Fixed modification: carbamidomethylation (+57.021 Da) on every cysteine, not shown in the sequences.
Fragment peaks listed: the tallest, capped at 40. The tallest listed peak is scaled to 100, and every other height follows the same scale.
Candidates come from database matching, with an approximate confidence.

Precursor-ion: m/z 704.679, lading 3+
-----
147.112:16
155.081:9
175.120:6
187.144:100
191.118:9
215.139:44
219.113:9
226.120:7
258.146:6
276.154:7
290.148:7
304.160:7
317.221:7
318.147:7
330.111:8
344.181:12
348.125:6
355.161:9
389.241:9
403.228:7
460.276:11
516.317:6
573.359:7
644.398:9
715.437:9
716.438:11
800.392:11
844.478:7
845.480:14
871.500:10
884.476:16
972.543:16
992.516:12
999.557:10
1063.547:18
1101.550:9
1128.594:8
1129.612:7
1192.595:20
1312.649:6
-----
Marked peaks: 147.112 -> y1 +K | 317.221 -> y3 +GI | 884.476 -> y8 | 1101.550 -> y10 +GC | 1312.649 -> y12 +PN | 155.081 -> b2 +PG | 318.147 -> b3 +Y | 800.392 -> b7 | 290.148 -> a3
Rank 1: PGYKPQEPNGCGSYFLGIK
How sure: 90%
PTMs: only the fixed ones | Calculated mass: 2111.0146 Da | Bond coverage: 7 of 18 | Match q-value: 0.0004 | Source protein: Similar to phospholipase A2, group XIIB, isoform CRA_c (Pla2g12b, A6K3U7) | Protein's organism: Rattus norvegicus | Order not fixed by the main ion series: P1-G2, K4-E7, P8-N9, G10-C11, G12-L16, G17-I18

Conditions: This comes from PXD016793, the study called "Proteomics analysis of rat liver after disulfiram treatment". The analysed material came from Rattus norvegicus. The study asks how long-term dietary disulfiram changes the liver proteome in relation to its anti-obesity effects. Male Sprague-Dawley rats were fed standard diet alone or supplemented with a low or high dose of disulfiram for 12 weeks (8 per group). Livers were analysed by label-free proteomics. The sample: strain: Sprague-Dawley; material: liver; treatment: none (standard diet alone); dose: 0 mg/kg body weight; medium: standard diet; time: 12 weeks. The digestion used trypsin. Acquisition details: instrument Q Exactive, fragmentation HCD.